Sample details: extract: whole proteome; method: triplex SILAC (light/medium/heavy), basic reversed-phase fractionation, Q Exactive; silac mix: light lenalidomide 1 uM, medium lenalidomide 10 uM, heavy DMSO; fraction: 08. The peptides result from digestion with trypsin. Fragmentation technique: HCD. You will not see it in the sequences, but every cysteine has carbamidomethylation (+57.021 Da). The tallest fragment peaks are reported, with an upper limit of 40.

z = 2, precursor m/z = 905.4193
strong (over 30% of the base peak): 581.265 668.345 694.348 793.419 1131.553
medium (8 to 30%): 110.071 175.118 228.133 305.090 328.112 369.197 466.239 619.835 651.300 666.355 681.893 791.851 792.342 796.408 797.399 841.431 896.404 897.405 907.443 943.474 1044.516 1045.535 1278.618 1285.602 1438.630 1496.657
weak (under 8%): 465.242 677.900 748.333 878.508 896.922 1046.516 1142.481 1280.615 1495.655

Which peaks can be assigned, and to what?
175.12 y1 | 369.20 y3 | 668.35 y6 | 796.41 y7 | 943.47 y8 | 1044.52 y9 | 1131.55 y10 | 1278.62 y11 | 1438.63 y12 | 1495.66 y13 | 748.33 y13++ | 791.85 y14++ | 228.13 b3 | 1142.48 b11 | 896.40 precursor-H2O++ | 305.09 internal SGC | 110.07 H immonium | 1496.66 y13 13C

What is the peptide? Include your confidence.
1. AGVSGCFSTFQPTTGHR | firm

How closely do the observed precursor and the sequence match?
The calculated m/z equals 905.4205; accordingly, the error equals -1.3 ppm.

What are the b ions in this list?
b3 and b11.

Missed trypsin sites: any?
No missed sites.